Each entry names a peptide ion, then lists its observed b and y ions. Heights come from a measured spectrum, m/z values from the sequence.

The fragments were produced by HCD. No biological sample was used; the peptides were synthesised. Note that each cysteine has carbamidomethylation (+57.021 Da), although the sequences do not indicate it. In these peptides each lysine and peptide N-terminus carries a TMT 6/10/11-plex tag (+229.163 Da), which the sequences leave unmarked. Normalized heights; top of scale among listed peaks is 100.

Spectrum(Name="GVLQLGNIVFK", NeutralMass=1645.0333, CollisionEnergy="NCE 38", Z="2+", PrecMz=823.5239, mz_array=[287.19,376.28,386.26,499.34,523.34,622.41,627.40,735.50,740.49,797.51,849.54,906.56,911.55,1019.65,1024.64,1123.70,1147.70,1260.79,1270.77,1359.86], intensity_array=[49,82,100,64,79,41,80,12,27,15,9,33,34,20,23,17,10,8,5,1], label=["b1+","y1+","b2+","b3+","y2+","y3+","b4+","y4+","b5+","b6+","y5+","y6+","b7+","y7+","b8+","b9+","y8+","y9+","b10+","y10+"])

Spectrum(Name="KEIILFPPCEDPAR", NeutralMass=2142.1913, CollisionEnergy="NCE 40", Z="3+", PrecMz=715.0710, mz_array=[175.12,246.16,294.22,343.21,358.74,415.28,422.68,458.24,471.21,471.82,528.37,587.28,587.43,601.90,716.47,747.31,829.55,844.36,941.41,942.64,1055.72,1088.48,1201.57,1314.65,1427.74], intensity_array=[26,1,3,100,61,61,7,4,8,60,41,3,6,8,14,6,19,18,26,19,13,6,5,2,1], label=["y1+","y2+","b1++","y3+","b2++","b3++","y7++","y4+","y8++","b4++","b5++","y5+","b1+","b6++","b2+","y6+","b3+","y7+","y8+","b4+","b5+","y9+","y10+","y11+","y12+"])

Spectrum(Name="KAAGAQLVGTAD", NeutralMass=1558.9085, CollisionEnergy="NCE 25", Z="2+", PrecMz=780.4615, mz_array=[205.08,306.13,363.15,462.22,493.31,549.86,575.30,587.43,599.39,627.90,658.47,678.42,703.36,713.94,729.50,786.52,857.56,985.62,1098.70,1197.77,1254.79], intensity_array=[4,2,3,7,10,42,2,2,100,33,2,65,1,39,3,1,3,4,7,5,2], label=["y2+","y3+","y4+","y5+","b6++","b7++","y6+","b1+","b8++","b9++","b2+","b10++","y7+","b11++","b3+","b4+","b5+","b6+","b7+","b8+","b9+"])

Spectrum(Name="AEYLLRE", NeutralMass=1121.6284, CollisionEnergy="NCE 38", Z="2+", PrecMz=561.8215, mz_array=[148.06,301.21,304.16,417.25,430.25,488.29,530.33,593.31,693.39,706.40,819.48,822.44], intensity_array=[8,19,9,6,49,33,8,100,26,97,30,14], label=["y1+","b1+","y2+","y3+","b2+","b6++","y4+","b3+","y5+","b4+","b5+","y6+"])

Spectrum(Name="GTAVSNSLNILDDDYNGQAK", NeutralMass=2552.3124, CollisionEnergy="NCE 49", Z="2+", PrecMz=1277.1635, mz_array=[287.19,376.28,388.24,447.31,459.28,558.34,575.37,632.39,645.38,746.44,759.42,846.45,909.50,959.54,1073.58], intensity_array=[35,27,92,18,100,54,2,9,22,2,24,16,1,4,6], label=["b1+","y1+","b2+","y2+","b3+","b4+","y3+","y4+","b5+","y5+","b6+","b7+","y6+","b8+","b9+"])